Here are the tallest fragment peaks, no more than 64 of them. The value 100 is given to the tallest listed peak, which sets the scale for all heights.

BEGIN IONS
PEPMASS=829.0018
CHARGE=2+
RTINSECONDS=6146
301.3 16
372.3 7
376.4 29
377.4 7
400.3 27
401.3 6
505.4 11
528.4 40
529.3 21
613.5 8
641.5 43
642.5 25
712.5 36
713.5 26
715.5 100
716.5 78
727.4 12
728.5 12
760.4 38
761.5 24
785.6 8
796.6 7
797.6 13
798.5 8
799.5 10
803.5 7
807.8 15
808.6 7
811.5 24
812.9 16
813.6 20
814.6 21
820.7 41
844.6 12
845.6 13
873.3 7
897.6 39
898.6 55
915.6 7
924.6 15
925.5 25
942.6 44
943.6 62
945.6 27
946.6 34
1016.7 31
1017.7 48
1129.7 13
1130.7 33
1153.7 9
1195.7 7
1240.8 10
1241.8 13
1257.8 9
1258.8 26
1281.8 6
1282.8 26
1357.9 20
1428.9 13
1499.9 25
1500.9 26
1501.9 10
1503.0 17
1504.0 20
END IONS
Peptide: (+229.16)-AVQLATEPLEK(+229.16)
Certainty: secure, 99%
Close rivals: none in contention
PTMs: a TMT 6/10/11-plex tag on the N-terminus and a TMT 6/10/11-plex tag on K11
Molecular formula: C69[13C]8H131N15[15N]2O22
Calculated monoisotopic mass: 1655.9864 Da
Precursor mass error: +1.6 ppm
Neutral mass: 1655.989 Da
Termini: one end was not made by the enzyme
Peaks accounted for:
* 301.3 = b1
* 372.3 = a2
* 376.4 = y1
* 377.4 = y1+i
* 400.3 = b2
* 401.3 = b2+i
* 505.4 = y2
* 528.4 = b3
* 613.5 = a4
* 641.5 = b4
* 712.5 = b5
* 715.5 = y4
* 785.6 = a6
* 796.6 = b6-NH3
* 813.6 = b6
* 844.6 = y5
* 924.6 = b7-H2O
* 925.5 = b7-NH3
* 942.6 = b7
* 945.6 = y6
* 1016.7 = y7
* 1129.7 = y8
* 1240.8 = y9-NH3
* 1257.8 = y9
* 1281.8 = b10

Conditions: The sample derives from Homo sapiens. Sample conditions: run type: fraction series; strain: Jurkat; material: cells; health: T-cell acute lymphoblastic leukemia cell line; time: 4 hours; tmt channels: vehicle (DMSO) x3, ALV1 1 µM, ALV2 1 µM; fraction: 10. Protease: trypsin. Acquired on Orbitrap Fusion Lumos with CID. The fragment scans are low resolution (about ±0.5 m/z).